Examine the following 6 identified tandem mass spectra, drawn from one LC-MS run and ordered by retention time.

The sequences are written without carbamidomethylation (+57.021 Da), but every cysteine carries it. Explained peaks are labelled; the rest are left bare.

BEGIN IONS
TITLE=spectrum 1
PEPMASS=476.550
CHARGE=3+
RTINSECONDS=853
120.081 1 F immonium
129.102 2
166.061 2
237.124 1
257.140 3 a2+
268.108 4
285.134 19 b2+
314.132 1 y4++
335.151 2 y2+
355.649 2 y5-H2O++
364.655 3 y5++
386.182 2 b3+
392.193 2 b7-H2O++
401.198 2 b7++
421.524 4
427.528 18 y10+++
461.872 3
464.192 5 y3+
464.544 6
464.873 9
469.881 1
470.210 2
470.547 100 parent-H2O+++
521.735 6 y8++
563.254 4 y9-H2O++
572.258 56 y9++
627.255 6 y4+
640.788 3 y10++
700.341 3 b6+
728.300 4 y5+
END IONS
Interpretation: FHTGEKTYECR, 99%
Mods: only the fixed ones; Intensity explained: 88%; Backbone bonds with an ion: 7 of 10; Order taken from the database: G4-K6, C10-R11

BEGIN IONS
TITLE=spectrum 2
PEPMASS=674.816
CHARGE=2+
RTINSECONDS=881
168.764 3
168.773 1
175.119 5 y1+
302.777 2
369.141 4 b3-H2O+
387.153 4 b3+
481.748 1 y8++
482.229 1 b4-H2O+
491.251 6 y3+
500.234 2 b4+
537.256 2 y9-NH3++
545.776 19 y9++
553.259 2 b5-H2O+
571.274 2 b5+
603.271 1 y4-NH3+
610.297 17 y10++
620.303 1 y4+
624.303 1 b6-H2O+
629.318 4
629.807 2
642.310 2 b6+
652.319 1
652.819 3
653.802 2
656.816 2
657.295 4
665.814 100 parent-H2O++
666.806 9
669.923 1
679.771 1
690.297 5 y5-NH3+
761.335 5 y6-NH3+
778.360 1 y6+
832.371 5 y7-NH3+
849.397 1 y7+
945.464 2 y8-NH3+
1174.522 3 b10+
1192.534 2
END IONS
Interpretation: EEQLAASECRR, 99%
Mods: only the fixed ones; Intensity explained: 83%; Backbone bonds with an ion: 9 of 10; Order taken from the database: C9-R10

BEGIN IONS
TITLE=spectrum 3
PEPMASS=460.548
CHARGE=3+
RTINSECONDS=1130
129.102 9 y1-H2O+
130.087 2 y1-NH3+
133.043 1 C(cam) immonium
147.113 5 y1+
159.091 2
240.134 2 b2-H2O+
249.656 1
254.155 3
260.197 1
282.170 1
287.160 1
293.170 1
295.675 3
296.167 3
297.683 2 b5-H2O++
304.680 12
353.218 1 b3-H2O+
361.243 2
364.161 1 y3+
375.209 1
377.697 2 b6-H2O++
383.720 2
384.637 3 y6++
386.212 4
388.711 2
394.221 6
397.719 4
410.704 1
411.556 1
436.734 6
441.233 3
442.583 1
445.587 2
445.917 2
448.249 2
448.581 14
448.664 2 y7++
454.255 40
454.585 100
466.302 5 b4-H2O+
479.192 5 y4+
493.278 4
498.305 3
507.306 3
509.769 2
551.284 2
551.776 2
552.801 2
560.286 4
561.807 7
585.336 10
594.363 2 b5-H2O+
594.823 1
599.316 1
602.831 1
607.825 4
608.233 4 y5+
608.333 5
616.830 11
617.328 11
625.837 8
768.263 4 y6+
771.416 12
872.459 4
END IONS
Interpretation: EKLLQCEDCGK, 90%
Mods: only the fixed ones; Intensity explained: 13%; Backbone bonds with an ion: 6 of 10; Order taken from the database: E1-L4, C9-G10

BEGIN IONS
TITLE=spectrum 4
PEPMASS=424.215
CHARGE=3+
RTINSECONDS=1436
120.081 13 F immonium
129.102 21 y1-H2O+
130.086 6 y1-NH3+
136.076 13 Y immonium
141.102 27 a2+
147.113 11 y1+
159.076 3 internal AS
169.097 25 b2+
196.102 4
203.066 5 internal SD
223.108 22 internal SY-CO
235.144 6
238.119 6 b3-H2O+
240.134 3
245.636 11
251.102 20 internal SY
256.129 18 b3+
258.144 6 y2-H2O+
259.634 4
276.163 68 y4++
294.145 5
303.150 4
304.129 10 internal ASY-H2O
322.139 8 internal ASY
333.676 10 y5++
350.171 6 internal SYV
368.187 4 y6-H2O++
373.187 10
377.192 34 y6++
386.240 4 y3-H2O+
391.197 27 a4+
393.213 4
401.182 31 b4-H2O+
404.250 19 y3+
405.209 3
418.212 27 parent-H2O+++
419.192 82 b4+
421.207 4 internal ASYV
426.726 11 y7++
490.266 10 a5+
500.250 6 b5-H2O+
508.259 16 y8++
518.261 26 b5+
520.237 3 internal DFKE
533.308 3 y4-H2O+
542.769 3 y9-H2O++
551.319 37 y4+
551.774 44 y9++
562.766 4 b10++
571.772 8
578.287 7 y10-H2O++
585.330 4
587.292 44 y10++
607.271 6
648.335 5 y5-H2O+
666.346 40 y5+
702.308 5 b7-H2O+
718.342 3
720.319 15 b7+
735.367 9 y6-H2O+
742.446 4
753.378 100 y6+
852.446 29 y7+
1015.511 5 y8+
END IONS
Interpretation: PASYVSDFKEK, 99%
Mods: none; Intensity explained: 92%; Backbone bonds with an ion: 9 of 10; Order taken from the database: K9-E10

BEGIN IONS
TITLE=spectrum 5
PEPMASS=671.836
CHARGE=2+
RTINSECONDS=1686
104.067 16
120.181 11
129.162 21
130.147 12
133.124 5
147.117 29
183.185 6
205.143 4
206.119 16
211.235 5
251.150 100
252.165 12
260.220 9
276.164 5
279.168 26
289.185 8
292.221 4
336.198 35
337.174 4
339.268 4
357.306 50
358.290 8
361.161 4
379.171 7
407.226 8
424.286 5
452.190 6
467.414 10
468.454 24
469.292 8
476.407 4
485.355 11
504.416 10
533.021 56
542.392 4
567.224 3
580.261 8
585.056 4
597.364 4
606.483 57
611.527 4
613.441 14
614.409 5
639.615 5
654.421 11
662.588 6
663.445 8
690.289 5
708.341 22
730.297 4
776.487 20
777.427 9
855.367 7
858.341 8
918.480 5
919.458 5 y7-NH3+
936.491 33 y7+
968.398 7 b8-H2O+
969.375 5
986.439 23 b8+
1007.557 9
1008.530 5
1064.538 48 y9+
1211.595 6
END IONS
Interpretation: MFGACYKQPLK, 90%
Mods: only the fixed ones; Intensity explained: 13%; Backbone bonds with an ion: 3 of 10; Order taken from the database: M1-F2, G3-A4, C5-Q8, P9-K11

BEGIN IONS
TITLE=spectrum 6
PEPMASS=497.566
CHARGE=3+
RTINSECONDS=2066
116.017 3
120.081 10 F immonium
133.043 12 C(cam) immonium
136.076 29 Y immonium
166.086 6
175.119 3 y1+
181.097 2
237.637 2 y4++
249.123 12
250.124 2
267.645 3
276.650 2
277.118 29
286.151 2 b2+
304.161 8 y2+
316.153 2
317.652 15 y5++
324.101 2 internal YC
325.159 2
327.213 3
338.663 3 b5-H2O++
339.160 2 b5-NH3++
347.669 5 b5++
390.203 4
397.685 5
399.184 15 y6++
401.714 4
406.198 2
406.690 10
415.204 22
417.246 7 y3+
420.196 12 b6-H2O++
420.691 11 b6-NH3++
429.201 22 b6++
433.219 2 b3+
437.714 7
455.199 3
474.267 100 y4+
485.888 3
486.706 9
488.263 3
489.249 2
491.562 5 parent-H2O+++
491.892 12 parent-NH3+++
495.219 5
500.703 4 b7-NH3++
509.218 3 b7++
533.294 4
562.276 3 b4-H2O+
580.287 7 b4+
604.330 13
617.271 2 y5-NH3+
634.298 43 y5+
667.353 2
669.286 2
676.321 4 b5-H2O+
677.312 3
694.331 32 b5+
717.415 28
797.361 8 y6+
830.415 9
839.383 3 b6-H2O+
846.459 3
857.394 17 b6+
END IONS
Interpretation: ERFFNYCGLER, 99%
Mods: only the fixed ones; Intensity explained: 66%; Backbone bonds with an ion: 9 of 10; Order taken from the database: E1-R2

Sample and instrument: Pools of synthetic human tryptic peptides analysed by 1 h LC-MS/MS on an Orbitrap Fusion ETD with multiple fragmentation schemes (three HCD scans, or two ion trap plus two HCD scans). The sample: run type: standard. Precursors were fragmented using HCD. No biological sample was used; the peptides were synthesised.